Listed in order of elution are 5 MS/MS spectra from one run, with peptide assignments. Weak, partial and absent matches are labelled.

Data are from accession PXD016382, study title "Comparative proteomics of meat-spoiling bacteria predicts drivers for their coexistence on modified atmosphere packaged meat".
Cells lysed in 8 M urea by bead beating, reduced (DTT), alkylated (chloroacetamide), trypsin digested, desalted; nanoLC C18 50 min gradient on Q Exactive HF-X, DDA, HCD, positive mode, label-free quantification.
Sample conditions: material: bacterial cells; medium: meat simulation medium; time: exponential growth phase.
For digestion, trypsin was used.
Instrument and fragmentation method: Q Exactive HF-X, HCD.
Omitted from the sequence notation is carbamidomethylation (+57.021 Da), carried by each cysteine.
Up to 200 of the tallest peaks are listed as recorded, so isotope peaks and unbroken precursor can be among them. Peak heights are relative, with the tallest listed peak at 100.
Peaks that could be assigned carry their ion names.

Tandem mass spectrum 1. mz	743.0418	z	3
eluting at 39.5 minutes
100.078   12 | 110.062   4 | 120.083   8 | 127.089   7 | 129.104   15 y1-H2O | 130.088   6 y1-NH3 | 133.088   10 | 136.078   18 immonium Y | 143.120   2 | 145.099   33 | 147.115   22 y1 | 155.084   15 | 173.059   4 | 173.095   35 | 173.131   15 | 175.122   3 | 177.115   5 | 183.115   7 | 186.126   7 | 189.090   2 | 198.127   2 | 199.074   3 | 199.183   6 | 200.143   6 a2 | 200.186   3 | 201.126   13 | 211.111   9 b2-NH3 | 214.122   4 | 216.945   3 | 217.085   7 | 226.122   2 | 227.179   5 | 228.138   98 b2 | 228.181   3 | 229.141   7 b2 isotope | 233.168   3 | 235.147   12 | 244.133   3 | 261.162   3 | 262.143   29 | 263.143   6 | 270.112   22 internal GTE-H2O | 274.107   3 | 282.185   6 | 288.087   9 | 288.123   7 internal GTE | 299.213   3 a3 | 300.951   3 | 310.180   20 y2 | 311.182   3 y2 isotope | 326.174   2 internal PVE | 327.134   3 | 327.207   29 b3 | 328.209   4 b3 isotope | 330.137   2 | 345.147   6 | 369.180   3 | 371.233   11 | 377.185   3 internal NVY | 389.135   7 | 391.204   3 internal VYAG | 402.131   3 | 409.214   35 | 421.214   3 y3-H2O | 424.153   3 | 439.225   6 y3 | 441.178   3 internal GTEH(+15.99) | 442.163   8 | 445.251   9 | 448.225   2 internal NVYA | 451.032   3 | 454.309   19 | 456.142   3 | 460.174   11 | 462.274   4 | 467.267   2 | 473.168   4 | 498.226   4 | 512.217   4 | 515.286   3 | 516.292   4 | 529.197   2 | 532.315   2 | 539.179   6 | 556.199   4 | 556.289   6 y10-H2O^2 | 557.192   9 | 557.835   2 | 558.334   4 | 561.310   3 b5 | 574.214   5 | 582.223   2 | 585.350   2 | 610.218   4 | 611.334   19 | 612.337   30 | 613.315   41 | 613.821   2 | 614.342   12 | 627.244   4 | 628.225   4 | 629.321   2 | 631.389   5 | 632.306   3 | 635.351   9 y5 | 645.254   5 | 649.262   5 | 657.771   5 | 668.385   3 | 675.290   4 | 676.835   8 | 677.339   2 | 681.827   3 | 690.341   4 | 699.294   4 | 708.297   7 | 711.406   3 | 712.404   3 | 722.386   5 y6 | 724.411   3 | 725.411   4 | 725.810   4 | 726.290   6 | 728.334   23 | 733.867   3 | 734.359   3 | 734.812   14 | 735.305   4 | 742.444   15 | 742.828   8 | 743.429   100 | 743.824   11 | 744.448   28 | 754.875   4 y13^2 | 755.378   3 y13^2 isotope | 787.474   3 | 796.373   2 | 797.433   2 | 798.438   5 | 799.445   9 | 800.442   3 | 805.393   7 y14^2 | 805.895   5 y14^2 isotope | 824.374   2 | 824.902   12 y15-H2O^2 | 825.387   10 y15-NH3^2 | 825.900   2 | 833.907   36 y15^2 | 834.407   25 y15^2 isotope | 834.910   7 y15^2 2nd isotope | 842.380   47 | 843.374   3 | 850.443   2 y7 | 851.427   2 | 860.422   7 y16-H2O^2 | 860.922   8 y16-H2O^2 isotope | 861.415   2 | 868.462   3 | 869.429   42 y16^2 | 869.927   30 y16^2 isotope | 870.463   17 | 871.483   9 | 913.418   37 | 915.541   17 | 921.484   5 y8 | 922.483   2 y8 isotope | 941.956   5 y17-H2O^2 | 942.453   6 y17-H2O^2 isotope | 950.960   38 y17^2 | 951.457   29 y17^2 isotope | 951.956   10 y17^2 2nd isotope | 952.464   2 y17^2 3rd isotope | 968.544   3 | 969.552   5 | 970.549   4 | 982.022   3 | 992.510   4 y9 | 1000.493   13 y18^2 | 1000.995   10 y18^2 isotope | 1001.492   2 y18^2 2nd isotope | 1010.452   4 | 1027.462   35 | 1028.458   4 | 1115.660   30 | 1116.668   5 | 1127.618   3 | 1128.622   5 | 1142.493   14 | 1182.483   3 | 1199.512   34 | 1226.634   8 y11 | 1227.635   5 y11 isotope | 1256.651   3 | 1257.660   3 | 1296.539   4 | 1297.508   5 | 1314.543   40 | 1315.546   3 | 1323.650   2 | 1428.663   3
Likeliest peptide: LNVYAGTEH(+15.99)PHAAQSPVEYK [70%] or none of these [30%]

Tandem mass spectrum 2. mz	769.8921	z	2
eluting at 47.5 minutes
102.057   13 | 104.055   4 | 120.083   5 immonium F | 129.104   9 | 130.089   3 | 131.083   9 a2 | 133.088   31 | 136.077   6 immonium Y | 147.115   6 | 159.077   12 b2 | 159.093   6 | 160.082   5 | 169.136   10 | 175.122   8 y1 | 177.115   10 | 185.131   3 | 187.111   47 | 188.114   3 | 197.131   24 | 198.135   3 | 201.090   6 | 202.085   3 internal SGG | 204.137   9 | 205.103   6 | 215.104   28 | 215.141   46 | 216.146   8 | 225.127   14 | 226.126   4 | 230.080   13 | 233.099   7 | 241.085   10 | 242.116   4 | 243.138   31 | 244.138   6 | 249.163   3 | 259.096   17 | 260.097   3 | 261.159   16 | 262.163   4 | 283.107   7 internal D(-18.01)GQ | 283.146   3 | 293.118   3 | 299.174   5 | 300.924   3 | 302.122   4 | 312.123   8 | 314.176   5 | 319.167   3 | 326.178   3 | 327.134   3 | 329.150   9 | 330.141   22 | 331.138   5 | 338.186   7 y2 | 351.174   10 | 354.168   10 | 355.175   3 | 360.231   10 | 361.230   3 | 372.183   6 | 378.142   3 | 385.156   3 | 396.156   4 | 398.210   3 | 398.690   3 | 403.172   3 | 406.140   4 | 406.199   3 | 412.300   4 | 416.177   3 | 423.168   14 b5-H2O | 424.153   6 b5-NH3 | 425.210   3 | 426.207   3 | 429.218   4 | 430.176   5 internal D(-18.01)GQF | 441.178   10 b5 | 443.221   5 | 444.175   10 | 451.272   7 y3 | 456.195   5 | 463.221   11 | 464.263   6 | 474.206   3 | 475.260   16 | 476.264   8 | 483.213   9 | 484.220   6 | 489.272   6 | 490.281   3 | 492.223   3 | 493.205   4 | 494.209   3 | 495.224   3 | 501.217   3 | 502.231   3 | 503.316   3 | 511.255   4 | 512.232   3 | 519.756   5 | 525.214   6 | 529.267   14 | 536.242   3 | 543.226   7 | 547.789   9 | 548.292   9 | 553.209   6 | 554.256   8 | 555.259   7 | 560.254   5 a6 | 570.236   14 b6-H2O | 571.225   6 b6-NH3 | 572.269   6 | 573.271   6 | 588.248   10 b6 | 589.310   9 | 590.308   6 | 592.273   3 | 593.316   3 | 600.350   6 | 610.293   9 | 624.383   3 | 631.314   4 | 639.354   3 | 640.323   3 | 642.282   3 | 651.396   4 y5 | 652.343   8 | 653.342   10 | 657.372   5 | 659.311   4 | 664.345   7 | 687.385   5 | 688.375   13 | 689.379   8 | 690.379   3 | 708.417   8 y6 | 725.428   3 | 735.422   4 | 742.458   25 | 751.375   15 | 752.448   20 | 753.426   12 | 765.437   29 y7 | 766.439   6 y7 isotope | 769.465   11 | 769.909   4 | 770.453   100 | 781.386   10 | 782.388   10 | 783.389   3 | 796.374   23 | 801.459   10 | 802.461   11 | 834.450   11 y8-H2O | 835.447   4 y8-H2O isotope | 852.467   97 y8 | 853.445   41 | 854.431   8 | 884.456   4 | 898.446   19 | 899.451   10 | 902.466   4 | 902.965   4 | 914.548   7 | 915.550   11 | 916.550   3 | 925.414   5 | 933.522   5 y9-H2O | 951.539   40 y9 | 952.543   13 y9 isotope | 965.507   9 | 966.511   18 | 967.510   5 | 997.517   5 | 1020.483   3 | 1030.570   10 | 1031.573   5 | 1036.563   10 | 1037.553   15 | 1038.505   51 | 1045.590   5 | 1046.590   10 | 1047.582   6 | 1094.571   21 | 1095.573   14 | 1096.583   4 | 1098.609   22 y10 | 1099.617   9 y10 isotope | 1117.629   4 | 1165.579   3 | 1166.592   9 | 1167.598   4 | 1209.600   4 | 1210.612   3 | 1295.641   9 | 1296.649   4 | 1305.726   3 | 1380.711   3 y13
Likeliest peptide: SAD(-18.01)GQFVSGGSILYR [75%] or S(-18.01)ADGQFVSGGSILYR [10%] or none of these [15%]

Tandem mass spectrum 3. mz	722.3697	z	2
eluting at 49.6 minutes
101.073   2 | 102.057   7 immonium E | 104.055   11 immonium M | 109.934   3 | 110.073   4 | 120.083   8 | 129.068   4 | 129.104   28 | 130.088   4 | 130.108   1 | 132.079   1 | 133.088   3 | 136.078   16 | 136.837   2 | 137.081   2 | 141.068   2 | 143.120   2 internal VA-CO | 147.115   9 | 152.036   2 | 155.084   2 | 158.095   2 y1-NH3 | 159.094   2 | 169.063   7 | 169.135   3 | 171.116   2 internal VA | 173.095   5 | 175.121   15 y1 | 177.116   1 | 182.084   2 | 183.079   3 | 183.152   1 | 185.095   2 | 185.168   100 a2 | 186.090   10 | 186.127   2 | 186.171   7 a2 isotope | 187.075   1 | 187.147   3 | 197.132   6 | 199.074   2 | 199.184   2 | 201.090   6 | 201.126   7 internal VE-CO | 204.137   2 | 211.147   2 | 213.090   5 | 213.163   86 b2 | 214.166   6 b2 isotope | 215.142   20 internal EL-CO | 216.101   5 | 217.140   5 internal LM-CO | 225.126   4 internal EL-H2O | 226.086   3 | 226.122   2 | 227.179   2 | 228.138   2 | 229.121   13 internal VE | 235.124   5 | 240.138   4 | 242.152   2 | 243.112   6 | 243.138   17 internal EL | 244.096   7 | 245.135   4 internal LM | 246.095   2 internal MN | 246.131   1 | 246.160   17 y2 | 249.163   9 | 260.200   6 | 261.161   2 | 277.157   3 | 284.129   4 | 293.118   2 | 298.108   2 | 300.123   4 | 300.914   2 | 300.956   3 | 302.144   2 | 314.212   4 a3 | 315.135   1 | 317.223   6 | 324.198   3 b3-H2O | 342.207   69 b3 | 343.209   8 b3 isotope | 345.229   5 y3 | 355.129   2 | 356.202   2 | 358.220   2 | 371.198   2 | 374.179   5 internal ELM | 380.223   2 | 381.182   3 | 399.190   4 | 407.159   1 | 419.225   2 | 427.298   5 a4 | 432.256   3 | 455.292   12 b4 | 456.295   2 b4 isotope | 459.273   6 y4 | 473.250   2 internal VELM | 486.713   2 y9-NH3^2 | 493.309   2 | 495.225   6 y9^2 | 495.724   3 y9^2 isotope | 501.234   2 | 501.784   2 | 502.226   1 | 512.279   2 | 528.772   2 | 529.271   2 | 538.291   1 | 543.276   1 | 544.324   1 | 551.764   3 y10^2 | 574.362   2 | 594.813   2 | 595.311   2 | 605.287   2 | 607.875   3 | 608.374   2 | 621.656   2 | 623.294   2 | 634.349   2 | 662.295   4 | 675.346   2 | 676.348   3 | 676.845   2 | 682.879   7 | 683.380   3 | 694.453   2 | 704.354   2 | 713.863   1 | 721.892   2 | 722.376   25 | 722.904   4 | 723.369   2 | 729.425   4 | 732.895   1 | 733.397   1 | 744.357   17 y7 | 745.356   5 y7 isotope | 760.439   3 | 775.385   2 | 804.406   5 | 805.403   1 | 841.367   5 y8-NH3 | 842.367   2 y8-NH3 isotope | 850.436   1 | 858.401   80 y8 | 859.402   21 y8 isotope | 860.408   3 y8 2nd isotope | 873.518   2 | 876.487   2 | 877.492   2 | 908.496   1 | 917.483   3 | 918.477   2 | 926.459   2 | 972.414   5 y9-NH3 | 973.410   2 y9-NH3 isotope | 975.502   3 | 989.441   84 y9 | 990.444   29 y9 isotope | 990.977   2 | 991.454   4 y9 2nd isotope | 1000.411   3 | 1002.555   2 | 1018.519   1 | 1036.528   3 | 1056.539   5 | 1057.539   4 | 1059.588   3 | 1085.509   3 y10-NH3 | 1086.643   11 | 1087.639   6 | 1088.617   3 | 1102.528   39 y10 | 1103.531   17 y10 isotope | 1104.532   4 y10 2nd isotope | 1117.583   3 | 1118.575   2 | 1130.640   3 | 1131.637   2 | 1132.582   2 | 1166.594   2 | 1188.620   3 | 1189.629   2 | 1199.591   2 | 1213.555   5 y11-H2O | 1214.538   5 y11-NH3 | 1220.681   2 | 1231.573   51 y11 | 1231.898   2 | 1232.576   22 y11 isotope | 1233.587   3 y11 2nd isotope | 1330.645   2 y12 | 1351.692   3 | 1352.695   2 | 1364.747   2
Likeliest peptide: LVELMNN(-17.03)GMNVAR [65%] or none of these [35%]

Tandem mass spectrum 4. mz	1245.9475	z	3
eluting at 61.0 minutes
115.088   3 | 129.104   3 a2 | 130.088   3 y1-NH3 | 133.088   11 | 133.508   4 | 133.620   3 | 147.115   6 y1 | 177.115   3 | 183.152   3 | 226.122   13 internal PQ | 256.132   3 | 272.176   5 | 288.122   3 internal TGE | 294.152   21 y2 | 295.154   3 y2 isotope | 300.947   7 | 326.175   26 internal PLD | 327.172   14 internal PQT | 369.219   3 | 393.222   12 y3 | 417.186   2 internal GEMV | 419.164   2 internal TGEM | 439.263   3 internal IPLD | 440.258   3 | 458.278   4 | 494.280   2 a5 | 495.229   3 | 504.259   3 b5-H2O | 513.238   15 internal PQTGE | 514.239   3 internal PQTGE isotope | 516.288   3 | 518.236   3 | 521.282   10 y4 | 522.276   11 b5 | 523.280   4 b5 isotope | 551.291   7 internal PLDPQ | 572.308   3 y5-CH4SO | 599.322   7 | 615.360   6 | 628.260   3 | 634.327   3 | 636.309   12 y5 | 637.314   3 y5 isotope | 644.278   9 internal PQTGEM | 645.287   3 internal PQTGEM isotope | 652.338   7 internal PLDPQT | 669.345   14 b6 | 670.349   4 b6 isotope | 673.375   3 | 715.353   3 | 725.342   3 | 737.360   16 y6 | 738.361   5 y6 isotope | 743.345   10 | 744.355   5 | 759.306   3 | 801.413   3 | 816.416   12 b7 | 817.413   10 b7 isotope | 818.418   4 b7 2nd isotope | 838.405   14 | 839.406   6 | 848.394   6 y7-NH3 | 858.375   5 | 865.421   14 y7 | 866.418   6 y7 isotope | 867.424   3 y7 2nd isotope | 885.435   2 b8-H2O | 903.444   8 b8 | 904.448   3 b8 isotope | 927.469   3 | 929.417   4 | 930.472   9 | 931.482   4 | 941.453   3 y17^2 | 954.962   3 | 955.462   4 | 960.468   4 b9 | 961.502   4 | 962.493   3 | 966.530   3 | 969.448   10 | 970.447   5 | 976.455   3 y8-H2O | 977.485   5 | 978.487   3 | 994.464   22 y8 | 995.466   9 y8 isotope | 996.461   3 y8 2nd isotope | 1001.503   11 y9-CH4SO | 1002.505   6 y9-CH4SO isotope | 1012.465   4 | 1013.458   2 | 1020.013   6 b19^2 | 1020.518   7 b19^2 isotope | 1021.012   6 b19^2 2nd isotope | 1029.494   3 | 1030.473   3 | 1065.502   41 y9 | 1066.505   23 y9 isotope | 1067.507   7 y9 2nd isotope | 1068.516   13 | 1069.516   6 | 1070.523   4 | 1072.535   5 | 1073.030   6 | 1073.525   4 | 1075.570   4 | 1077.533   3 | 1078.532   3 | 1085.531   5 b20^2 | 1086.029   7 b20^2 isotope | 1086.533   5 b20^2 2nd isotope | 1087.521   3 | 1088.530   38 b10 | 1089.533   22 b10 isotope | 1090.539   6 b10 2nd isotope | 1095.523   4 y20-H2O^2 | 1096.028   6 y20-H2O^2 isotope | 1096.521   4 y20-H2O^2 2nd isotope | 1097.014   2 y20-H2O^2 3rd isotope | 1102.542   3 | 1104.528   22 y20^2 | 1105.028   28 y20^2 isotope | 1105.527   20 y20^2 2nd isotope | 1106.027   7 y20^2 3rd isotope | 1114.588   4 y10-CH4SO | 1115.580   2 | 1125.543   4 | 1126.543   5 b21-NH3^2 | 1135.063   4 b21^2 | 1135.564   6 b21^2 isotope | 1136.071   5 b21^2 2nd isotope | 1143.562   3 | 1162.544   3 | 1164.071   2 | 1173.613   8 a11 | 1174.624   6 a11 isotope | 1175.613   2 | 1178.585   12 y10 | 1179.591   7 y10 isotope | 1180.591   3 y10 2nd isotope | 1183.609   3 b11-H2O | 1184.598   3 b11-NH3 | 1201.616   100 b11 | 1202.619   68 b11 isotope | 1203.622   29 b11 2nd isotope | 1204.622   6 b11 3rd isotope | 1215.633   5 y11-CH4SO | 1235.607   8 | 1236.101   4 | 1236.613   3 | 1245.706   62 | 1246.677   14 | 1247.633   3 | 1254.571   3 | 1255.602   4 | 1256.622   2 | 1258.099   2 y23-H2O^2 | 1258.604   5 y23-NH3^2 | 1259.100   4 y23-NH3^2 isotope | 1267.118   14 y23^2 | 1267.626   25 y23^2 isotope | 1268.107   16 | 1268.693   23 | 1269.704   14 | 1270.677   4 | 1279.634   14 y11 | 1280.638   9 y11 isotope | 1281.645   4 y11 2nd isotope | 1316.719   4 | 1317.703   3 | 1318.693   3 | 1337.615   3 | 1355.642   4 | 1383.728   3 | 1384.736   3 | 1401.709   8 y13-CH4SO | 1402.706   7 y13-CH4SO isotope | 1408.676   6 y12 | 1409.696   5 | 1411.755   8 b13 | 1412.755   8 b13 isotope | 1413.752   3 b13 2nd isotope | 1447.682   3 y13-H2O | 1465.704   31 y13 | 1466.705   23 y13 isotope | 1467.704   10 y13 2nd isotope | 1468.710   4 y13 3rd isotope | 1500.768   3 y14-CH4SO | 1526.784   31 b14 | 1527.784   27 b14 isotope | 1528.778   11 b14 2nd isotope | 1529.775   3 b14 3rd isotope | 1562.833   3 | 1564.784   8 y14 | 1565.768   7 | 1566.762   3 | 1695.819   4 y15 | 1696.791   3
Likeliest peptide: VGDLHFFSGQIPLDPQTGEMVGETIAEQTDQVM(+15.99)K as its M+2 isotope [99%]
Intensity explained: 71% | Order not fixed by the main ion series: V1-H5, P12-L13, P15-T17, G18-E19

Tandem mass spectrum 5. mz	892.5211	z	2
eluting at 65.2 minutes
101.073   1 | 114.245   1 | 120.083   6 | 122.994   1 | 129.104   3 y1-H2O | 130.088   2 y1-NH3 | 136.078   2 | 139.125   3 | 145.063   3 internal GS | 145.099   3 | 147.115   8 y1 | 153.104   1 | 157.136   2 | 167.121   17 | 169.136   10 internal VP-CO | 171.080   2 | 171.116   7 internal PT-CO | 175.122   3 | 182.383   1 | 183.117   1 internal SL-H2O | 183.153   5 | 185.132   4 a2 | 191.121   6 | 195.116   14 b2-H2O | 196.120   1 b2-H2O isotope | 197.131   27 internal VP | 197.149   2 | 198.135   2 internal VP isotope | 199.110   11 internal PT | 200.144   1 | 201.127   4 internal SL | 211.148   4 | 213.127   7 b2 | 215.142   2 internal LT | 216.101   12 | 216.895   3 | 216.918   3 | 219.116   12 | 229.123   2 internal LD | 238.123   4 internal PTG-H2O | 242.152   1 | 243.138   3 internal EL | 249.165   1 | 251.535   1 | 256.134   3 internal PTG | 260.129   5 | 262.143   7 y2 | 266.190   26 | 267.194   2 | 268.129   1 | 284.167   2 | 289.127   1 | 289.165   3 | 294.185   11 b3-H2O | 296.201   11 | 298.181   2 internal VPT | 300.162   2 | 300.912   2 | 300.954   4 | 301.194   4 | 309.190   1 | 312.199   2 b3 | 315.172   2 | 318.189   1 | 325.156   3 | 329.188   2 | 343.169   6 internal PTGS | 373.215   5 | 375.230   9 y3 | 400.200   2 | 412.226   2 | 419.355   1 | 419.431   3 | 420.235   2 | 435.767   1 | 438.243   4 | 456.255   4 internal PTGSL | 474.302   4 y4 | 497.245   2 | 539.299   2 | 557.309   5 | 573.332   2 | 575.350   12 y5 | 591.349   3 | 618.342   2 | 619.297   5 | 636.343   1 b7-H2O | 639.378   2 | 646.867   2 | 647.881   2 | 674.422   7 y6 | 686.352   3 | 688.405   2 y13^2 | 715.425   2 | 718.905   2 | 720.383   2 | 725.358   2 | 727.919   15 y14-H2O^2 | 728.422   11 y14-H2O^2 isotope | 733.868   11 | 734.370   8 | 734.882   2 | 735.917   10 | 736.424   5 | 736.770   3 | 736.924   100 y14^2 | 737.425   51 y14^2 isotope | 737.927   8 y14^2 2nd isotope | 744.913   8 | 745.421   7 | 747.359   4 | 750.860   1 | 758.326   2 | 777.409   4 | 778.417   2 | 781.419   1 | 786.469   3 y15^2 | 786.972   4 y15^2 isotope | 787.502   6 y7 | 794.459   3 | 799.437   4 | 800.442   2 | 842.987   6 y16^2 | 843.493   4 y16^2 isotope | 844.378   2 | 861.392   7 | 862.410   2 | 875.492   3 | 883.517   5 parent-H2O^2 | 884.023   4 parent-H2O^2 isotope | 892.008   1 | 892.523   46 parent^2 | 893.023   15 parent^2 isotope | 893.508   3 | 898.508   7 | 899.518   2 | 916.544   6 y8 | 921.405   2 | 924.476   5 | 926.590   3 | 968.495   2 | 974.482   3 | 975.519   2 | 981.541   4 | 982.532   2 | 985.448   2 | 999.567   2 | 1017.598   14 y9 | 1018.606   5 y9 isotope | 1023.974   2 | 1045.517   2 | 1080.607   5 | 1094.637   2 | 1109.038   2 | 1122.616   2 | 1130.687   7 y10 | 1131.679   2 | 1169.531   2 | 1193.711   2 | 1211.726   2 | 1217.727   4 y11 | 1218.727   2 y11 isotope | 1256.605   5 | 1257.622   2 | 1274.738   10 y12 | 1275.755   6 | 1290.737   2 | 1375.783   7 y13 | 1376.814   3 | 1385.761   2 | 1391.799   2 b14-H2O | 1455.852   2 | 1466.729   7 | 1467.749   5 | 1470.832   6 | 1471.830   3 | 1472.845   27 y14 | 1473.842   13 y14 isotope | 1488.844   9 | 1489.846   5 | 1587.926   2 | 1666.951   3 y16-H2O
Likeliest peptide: VP(+15.99)VPTGSLTELVTVLDK [50%] or VPVP(+15.99)TGSLTELVTVLDK [20%] or none of these [30%]